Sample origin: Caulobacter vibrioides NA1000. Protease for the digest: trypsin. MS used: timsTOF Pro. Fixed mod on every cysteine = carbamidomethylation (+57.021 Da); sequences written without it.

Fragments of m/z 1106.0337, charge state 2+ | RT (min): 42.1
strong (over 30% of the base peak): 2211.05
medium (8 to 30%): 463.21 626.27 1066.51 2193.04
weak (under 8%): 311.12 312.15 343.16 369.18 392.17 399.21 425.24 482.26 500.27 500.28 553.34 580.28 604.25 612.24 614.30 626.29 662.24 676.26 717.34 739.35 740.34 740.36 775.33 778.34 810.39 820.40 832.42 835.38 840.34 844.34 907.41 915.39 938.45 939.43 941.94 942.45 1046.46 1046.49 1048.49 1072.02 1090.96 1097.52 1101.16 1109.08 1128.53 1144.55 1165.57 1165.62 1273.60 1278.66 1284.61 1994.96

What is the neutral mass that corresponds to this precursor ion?
Applying (m/z − 1.00728) × 2 yields 2210.053 Da.

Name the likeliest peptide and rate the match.
ESLGLDCSALVQQALYACGR
Match confidence: confident
Next best: nothing close

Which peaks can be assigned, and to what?
y3 (392.17), y4 (463.21), y5 (626.27), y6 (739.35), y7 (810.39), y8 (938.45), y9 (1066.51), y10 (1165.57), y11 (1278.66), y18 (1994.96), b5 (500.27), b7 (775.33), b10 (1046.49), b12 (1273.60), b3-H2O (312.15), b4-H2O (369.18), b5-H2O (482.26), b8-H2O (844.34), b9-H2O (915.39), parent-NH3^2+ (1097.52), parent (2211.05)